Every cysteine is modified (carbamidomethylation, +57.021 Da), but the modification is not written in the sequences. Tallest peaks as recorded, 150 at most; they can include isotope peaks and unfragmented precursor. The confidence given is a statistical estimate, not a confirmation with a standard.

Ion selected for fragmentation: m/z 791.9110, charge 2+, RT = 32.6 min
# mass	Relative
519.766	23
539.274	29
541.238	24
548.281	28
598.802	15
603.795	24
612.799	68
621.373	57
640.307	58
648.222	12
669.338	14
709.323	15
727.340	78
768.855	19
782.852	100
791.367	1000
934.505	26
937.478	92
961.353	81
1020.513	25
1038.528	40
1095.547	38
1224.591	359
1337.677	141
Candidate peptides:
1) STSQHVSPITGEILN: 99%
Modifications: none
Elemental formula: C67H111N19O25
Matched intensity: 45%
Cleavages seen: 8 of 14
From protein: Small ribosomal subunit protein bS16cy (RPS16-1, O65686)
Position in protein: 99-113
Order not shown by the fragments: S1-H5, P8-I9, L14-N15
Annotated peaks:
541.238 → b5
640.307 → b6
727.340 → b7
937.478 → b9
1038.528 → b10
519.766 → b10²⁺
1095.547 → b11
548.281 → b11²⁺
1224.591 → b12
612.799 → b12²⁺
1337.677 → b13
669.338 → b13²⁺
709.323 → b7-H2O
1020.513 → b10-H2O
539.274 → b11-H2O²⁺
603.795 → b12-H2O²⁺

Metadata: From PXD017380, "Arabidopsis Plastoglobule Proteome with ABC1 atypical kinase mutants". Source species: Arabidopsis thaliana. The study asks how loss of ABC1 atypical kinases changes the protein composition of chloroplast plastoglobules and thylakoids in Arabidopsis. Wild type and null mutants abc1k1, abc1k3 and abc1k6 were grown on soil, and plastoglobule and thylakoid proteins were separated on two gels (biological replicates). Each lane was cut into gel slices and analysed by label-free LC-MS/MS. Conditions of this sample: strain: Col-0; time: 2.5 weeks growth; medium: soil, 16 hour photoperiod. Proteolysis: trypsin. Run on Q Exactive.